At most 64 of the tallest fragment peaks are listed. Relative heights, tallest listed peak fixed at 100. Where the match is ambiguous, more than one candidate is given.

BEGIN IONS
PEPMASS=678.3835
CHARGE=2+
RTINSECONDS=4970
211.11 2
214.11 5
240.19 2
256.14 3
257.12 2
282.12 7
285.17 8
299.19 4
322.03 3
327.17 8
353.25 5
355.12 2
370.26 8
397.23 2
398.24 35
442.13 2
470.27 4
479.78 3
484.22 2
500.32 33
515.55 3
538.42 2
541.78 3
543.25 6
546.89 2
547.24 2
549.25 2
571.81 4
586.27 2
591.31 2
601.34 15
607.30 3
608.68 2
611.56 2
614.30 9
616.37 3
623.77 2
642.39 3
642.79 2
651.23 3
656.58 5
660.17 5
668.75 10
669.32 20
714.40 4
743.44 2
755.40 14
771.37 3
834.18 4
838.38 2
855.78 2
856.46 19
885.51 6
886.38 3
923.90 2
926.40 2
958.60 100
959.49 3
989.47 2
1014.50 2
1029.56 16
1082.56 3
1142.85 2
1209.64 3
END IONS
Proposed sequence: AAALAPFLTPQQK - almost certain, 99%
Mods: none | Formula: C63H102N16O17 | Share of listed intensity explained: 70% | Backbone bonds with an ion: 8 of 12 | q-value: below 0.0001 | Taxon: Prymnesium parvum | Order taken from the database: P6-F7, P10-Q12
Peaks accounted for: 214.11 b3 | 299.19 a4 | 327.17 b4 | 370.26 a5 | 398.24 b5 | 479.78 y8++ | 500.32 y4 | 571.81 y10++ | 601.34 y5 | 607.30 y11++ | 614.30 a7 | 642.39 b7 | 669.32 parent-H2O++ | 714.40 y6 | 755.40 b8 | 838.38 b9-H2O | 856.46 b9 | 958.60 y8 | 959.49 y8 isotope | 1029.56 y9 | 1209.64 b12

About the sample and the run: The sample derives from Prymnesium parvum. Sample details: strain: 12B1; material: lyophilized cell pellet; extract: tryptic peptides (urea/SDS lysate). Proteins were subjected to digestion with trypsin. The instrument was Orbitrap Fusion, and the fragmentation method was CID. MS2 resolution: low (0.5 m/z tolerance).